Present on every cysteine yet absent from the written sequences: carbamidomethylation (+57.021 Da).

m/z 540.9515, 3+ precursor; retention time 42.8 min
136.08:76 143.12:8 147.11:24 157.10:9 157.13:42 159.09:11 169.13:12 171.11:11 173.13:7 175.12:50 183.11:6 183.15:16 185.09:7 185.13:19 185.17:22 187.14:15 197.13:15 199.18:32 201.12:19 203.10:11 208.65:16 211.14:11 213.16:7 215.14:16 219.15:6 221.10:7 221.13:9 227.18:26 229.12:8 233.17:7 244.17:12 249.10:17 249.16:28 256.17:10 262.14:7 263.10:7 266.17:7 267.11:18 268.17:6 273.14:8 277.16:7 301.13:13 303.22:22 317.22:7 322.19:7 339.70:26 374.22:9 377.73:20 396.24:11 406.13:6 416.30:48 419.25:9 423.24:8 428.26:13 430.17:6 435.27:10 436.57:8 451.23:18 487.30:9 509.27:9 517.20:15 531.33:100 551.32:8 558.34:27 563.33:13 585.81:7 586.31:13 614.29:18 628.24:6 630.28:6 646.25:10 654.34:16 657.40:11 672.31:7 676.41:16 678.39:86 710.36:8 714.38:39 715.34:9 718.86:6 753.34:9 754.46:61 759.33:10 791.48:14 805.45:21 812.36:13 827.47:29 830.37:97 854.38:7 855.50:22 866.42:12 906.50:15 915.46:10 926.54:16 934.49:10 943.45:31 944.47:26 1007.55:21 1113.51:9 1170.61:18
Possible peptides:
1. ALEHYTDIFDIKR, 0.99
Chemical formula: C74H113N19O22
Monoisotopic mass: 1619.8308 Da
Matched intensity: 52%
Bond coverage: 11 of 12
Order not shown by the fragments: A1-L2
What each peak is: y4 531.33 | b7 830.37 | y5 678.39 | imm. Y 136.08 | y1 175.12 | y3 416.30 | a2 157.13 | b8 943.45 | y5^2+ 339.70 | y2 303.22 | y8 1007.55 | b2 185.13 | internal DI-CO 201.12 | y9 1170.61 | internal EH 267.11 | b4 451.23 | b5 614.29 | internal EH-H2O 249.10 | y3^2+ 208.65 | y10^2+ 654.34 | y7 906.50 | internal HYTD 517.20 | y6 791.48 | b7-H2O 812.36 | internal HY 301.13 | y6^2+ 396.24 | a8 915.46 | b6 715.34 | internal HY-CO 273.14 | y10^3+ 436.57 | a4 423.24 | y11-NH3^2+ 710.36 | internal DI 229.12 | y4^2+ 266.17 | internal FD 263.10 | y9^2+ 585.81 | internal EHY 430.17 | y11^2+ 718.86
Probable co-eluting peptide: M[Oxidation]EELQLFR, 2+, precursor 541.27. Ions: y2 322.19 | b3 406.13 | y3 435.27 | y5 676.41 | y6 805.45

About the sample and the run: Recorded for this sample: organism: Meandrina meandrites; material: coral nubbin (tissue with skeleton). Enzymatic digestion was performed using trypsin. Instrument = Orbitrap Fusion Lumos.